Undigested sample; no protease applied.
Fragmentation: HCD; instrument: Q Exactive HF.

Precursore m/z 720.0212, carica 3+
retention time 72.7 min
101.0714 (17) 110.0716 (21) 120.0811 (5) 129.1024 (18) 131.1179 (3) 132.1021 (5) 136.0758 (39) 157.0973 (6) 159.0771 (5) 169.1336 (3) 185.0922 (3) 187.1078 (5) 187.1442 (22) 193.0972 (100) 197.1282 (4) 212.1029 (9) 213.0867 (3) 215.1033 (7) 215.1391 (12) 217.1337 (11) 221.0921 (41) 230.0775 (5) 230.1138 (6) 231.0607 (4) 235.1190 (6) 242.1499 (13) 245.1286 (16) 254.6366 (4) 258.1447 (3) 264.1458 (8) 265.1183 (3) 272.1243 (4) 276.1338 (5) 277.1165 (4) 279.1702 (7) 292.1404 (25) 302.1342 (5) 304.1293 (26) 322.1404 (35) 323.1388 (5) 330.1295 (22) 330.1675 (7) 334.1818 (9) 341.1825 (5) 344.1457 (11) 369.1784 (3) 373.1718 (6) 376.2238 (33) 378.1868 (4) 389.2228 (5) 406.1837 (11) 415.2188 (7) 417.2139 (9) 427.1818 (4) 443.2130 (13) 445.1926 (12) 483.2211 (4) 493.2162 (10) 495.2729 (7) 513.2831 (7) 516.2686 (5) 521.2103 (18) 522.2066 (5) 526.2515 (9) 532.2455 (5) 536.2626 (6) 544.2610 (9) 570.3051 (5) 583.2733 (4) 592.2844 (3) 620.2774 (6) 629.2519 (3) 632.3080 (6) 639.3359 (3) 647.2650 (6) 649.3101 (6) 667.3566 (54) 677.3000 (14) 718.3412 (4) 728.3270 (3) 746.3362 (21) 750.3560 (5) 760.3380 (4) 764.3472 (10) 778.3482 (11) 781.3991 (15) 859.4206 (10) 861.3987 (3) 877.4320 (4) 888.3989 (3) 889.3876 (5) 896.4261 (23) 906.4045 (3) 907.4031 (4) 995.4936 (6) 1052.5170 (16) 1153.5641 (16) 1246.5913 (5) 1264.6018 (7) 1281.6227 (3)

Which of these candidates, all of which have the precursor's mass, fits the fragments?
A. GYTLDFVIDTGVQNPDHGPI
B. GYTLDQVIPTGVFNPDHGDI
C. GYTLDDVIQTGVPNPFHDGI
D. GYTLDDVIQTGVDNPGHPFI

Chosen: D (GYTLDDVIQTGVDNPGHPFI). Totals of matched b and y ions: 5 for A, 3 for B, 10 for C and 17 for D.

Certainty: almost certain, 99%
Assigned peaks: imm(Q) at 101.0714, imm(H) at 110.0716, imm(F) at 120.0811, int. GV-CO at 129.1024, y1 at 132.1021, imm(Y) at 136.0758, int. GV at 157.0973, int. TG at 159.0771, int. DV-CO at 187.1078, int. TL-CO at 187.1442, a2 at 193.0972, int. TL-H2O at 197.1282, int. NP at 212.1029, int. DV at 215.1033, int. TL at 215.1391, int. PF-CO at 217.1337, b2 at 221.0921, int. DN at 230.0775, int. QT at 230.1138, int. DD at 231.0607, int. HP at 235.1190, int. IQ at 242.1499, int. PF at 245.1286, int. TGV at 258.1447, int. YT at 265.1183, int. GVD at 272.1243, y2 at 279.1702, int. PGH at 292.1404, b3-H2O at 304.1293, b3 at 322.1404, int. DDV at 330.1295, int. TLD at 330.1675, y6²⁺ at 334.1818, int. LDD at 344.1457, int. TGVD at 373.1718, y3 at 376.2238, int. NPGH at 406.1837, b4-H2O at 417.2139, int. LDDV at 443.2130, int. TLDD at 445.1926, y4-H2O at 495.2729, y4 at 513.2831, b5-H2O at 532.2455, int. PGHPF at 536.2626, y5 at 570.3051, y12-H2O²⁺ at 632.3080, b6-H2O at 647.2650, y6 at 667.3566, b7-H2O at 746.3362, b7 at 764.3472, y7 at 781.3991, b8-H2O at 859.4206, b8 at 877.4320, y8 at 896.4261, y9 at 995.4936, y10 at 1052.5170, y11 at 1153.5641, y12-NH3 at 1264.6018, y12 at 1281.6227